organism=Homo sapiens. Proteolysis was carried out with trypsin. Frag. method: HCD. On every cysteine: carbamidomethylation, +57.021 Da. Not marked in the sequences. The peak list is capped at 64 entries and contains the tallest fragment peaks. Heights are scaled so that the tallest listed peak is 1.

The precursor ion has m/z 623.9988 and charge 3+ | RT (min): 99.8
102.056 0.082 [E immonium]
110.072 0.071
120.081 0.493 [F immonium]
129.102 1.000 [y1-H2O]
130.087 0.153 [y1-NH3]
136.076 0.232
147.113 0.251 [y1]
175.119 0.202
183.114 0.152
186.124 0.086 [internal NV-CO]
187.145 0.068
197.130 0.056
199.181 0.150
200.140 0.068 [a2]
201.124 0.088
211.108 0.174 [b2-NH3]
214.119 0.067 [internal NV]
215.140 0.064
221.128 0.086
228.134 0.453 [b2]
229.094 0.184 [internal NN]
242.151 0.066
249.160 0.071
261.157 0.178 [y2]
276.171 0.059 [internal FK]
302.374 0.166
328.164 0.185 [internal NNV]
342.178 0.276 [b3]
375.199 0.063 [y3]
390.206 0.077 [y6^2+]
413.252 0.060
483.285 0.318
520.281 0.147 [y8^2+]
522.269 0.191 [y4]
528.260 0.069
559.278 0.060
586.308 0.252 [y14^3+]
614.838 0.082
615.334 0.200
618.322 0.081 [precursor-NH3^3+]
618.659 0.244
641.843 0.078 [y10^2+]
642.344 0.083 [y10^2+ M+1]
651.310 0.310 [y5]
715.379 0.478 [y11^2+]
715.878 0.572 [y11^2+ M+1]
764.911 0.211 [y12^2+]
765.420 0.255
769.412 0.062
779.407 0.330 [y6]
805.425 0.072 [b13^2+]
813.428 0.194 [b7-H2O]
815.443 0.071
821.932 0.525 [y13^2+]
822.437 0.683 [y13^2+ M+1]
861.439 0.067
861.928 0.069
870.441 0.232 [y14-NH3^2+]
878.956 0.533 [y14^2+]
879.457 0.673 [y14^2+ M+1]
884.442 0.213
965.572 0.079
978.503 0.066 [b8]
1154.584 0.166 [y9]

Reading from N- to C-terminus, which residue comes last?
Lysine [K].

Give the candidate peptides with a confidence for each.
INNVFKDFLKEFNNK [99%]